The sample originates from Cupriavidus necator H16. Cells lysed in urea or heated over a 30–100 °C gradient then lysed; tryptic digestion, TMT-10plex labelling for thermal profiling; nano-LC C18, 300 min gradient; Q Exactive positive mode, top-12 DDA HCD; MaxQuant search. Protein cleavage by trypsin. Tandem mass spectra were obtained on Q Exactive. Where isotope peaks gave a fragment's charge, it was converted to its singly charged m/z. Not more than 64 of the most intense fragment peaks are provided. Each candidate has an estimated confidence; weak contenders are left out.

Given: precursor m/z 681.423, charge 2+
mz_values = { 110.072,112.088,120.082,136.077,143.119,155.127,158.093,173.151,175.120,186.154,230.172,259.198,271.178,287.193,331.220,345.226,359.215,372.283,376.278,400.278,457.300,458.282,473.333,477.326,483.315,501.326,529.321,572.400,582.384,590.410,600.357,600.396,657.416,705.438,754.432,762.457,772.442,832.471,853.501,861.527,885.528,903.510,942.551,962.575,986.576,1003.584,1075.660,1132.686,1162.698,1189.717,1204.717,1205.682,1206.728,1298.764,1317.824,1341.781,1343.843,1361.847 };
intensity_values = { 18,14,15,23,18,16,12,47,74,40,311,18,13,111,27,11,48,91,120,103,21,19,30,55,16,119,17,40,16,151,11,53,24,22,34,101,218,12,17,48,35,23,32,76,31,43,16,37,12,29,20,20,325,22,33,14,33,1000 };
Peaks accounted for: y1 at 376.278 | y2 at 477.326 | y3 at 590.410 | y4 at 705.438 | y5 at 762.457 | y6 at 861.527 | y7 at 962.575 | y8 at 1075.660 | b1 at 287.193 | b2 at 400.278 | b3 at 501.326 | b4 at 600.396 | b5 at 657.416 | b6 at 772.442 | b7 at 885.528 | b8 at 986.576 | y3-H2O at 572.400 | b3-H2O at 483.315 | b4-H2O at 582.384 | b6-H2O at 754.432 | a1 at 259.198 | a2 at 372.283 | a3 at 473.333 | prec at 1361.847 | whole tag at 230.172
Possible sequences: {"[TMT6plex]-GITVGDLTK[TMT6plex]": "99%"}
Mods: a TMT 6/10/11-plex tag on the N-terminus and a TMT 6/10/11-plex tag on K9 | Molecular formula: C55[13C]8H110N12[15N]2O18 | Calculated monoisotopic mass: 1360.8332 Da | Matched intensity: 72% | From protein: Large ribosomal subunit protein uL10 (rplJ, Q0K604) | Protein positions: 32-40 | Residues whose order the peaks leave open: none